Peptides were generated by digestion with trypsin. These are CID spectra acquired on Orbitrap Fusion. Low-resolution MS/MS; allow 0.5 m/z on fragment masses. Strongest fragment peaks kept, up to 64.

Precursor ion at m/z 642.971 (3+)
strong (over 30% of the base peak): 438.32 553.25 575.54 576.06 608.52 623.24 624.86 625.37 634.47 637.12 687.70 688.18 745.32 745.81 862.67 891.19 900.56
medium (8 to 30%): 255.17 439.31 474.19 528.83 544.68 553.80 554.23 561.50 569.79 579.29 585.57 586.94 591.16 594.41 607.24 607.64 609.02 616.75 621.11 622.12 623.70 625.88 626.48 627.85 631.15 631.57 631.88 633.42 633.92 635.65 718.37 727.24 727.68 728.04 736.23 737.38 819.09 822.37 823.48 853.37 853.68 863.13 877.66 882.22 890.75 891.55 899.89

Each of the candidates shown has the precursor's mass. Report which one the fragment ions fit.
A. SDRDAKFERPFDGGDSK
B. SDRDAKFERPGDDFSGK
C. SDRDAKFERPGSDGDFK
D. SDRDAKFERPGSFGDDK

Answer: B
The number of matched b and y ions is 8 for A, 13 for B, 8 for C and 8 for D.

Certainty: 99%
Fragment matches:
y4: 438.32
y5: 553.25
y8: 822.37
y11^2: 627.85
y13^2: 727.68
y15^2: 863.13
b4: 474.19
b12^2: 688.18
b13^2: 745.81
b14^2: 819.09
b15^2: 862.67
b16^2: 891.19
b15^3 or y15^3: 575.54
p-H2O^3: 637.12
y4 iso1: 439.31